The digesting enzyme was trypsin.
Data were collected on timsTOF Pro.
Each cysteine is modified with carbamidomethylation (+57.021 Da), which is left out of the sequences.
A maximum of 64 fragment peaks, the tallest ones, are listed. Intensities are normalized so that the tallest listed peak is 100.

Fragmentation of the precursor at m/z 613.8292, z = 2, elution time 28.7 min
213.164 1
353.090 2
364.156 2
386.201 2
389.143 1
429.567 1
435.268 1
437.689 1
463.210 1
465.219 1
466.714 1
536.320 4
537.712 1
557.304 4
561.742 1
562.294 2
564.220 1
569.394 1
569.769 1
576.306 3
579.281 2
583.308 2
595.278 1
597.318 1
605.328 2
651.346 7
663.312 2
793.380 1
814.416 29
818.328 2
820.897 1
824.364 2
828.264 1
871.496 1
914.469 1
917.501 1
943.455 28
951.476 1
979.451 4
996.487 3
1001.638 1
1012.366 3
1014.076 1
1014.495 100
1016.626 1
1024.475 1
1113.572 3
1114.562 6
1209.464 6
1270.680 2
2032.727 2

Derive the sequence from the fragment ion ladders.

The precursor's neutral mass is 1225.644 Da, given m/z 613.8292 and charge 2+.

y-ion ladder, read starting at the C-terminus, from H2O plus a proton (19.018):
y? 435.268: +416.250 = an unresolved gap
y? 536.320: +101.052 = T
y? 651.346: +115.026 = D
y? 814.416: +163.070 = Y
y? 943.455: +129.039 = E
y? 1014.495: +71.040 = A
y? 1113.572: +99.077 = V
Last y -> MH+ (whole peptide): 113.08 = L/I

The b series goes from the N-terminus, and its starting value is a proton (1.007):
b2 213.164: +212.157 = possibly L/I + V (order not shown)
b? 576.306: +363.142 = an unresolved gap

Together the steps give LVAEYDT[gap 416.250], with each open stretch written as its mass. L = Leu or Ile.

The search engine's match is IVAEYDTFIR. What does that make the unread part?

416.250 = FIR (calculated 416.254)
Peptide mass: 1225.634 Da (calculated).

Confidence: high, 99%
Fragment matches: {"y_3 +FIR": 435.268, "y_4 +T": 536.320, "y_5 +D": 651.346, "y_6 +Y": 814.416, "y_7 +E": 943.455, "y_8 +A": 1014.495, "y_9 +V": 1113.572, "b_2 +IV": 213.164, "b_5 +AEY": 576.306, "y_8-18": 996.487}